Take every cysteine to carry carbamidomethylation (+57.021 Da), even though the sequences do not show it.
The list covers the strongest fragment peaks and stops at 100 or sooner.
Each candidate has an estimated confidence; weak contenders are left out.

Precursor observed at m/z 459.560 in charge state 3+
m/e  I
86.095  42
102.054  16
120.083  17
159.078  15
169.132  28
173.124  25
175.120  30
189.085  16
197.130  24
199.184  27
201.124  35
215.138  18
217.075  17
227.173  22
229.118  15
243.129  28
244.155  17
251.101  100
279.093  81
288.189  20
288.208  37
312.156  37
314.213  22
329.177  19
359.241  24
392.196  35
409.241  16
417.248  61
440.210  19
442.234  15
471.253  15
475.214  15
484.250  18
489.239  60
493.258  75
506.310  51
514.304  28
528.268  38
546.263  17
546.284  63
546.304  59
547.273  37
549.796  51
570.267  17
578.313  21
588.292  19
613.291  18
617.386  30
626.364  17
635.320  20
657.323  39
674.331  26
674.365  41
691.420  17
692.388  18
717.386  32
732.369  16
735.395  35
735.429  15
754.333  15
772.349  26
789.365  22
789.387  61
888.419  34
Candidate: DYIPVDQEELR
P(correct): 99%
Chemical formula: C60H93N15O22; Theoretical neutral mass: 1375.6620 Da; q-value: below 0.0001; Protein: Cytoplasmic dynein 1 heavy chain 1 (DYNC1H1, Q14204); Species: Homo sapiens; Neutral mass: 1375.658 Da; Order taken from the database: D1-Y2, D6-Q7
Ions assigned:
251.101 a2
279.093 b2
493.258 y8(2+)
546.284 y4
417.248 y3
489.239 b4
549.796 y9(2+)
86.095 Imm-L/I
657.323 y5-NH3
528.268 y4-H2O
288.208 y2
312.156 int. PVD
175.120 y1
772.349 y6-NH3
789.365 y6
588.292 b5
484.250 y8-H2O(2+)
102.054 Imm-E

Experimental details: Biological source: Homo sapiens. The sample: strain: 201B7 induced pluripotent stem cell line (passage 32); material: cell lysate tryptic digest. Cleaved with trypsin. Mass spectrometer: TripleTOF 5600.